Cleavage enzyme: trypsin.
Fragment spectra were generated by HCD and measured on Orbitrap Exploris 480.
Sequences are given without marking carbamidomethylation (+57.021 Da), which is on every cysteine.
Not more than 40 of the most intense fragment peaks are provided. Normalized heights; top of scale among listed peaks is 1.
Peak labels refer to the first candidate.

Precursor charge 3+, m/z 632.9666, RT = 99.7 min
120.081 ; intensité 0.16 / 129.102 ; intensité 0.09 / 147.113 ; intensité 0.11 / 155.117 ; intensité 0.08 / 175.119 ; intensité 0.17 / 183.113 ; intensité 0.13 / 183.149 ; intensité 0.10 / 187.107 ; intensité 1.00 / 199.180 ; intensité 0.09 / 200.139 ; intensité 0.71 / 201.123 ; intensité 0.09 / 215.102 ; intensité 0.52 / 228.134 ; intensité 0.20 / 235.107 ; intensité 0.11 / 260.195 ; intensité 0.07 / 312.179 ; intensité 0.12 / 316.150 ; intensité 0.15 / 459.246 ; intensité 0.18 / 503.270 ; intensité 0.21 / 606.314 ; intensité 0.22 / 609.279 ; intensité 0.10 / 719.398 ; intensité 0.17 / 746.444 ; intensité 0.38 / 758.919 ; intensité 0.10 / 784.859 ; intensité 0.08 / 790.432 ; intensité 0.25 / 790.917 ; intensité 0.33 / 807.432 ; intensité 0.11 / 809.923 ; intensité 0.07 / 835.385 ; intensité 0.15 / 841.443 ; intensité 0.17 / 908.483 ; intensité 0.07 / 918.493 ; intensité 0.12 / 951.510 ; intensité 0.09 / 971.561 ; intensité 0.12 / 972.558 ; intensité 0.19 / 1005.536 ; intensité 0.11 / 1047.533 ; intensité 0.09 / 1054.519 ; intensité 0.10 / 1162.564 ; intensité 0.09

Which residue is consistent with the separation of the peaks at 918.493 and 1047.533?
A difference of 129.040 is observed; it matches glutamate (E), residue mass 129.043.

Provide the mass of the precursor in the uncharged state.
1895.878 Da, from (m/z − 1.00728) × 3.

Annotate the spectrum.
175.119 is y1 +R; 312.179 is y2 +H; 459.246 is y3 +F; 606.314 is y4 +F; 719.398 is y5 +L; 790.432 is y6 +A; 918.493 is y7 +Q; 1047.533 is y8 +E; 1162.564 is y9 +D; 784.859 is y13++; 835.385 is y14++ +T; 228.134 is b2 +NL; 200.139 is a2; 120.081 is imm F

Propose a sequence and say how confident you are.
{"NLTSGDFDEQALFFHR": "almost certain"}